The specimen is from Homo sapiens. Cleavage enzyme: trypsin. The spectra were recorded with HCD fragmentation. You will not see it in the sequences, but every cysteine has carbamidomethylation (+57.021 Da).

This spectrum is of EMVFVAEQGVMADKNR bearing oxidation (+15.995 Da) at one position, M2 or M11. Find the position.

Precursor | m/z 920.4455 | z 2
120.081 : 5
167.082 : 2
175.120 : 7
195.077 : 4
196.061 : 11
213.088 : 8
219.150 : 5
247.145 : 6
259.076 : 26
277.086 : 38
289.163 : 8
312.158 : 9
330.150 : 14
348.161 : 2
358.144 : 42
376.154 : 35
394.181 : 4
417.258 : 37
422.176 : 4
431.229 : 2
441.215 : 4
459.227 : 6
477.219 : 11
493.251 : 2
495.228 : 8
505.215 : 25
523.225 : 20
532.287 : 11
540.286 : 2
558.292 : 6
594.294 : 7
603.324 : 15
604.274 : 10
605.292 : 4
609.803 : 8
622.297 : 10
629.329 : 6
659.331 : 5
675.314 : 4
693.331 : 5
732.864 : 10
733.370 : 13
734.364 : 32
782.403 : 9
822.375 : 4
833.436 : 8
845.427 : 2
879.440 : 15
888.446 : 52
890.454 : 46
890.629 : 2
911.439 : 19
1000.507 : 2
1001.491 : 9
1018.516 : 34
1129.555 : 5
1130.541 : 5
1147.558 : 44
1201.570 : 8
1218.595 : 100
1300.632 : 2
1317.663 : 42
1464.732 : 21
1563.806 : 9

y8 at 890.454, y10 at 1147.558 and y11 at 1218.595 can be matched with the modification on M2, but not with it on M11. The site is M2, and the peptide is written EM(+15.99)VFVAEQGVMADKNR.

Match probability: 99%
What each peak is: y1 at 175.120; y2 at 289.163; y3 at 417.258; y4 at 532.287; y5 at 603.324; y6 at 734.364; y7 at 833.436; y8 at 890.454; y9 at 1018.516; y10 at 1147.558; y11 at 1218.595; y11++ at 609.803; y12 at 1317.663; y12++ at 659.331; y13 at 1464.732; y13++ at 732.864; y14 at 1563.806; y14++ at 782.403; b2 at 277.086; b3 at 376.154; b4 at 523.225; b5 at 622.297; b6 at 693.331; b7 at 822.375; y9-H2O at 1000.507; y9-NH3 at 1001.491; y10-H2O at 1129.555; y10-NH3 at 1130.541; y11-NH3 at 1201.570; y12-NH3 at 1300.632; b2-CH4SO at 213.088; b2-H2O at 259.076; b3-CH4SO at 312.158; b3-H2O at 358.144; b4-CH4SO at 459.227; b4-H2O at 505.215; b5-CH4SO at 558.292; b6-CH4SO at 629.329; b6-H2O at 675.314; a3 at 348.161; a4 at 495.228; a5 at 594.294; p-CH4SO++ at 888.446; p-H2O++ at 911.439; internal-VF-CO at 219.150; internal-VF at 247.145; internal-M(+15.99)VF at 394.181; internal-M(+15.99)VFV at 493.251; immonium F at 120.081; y13++ isotope at 733.370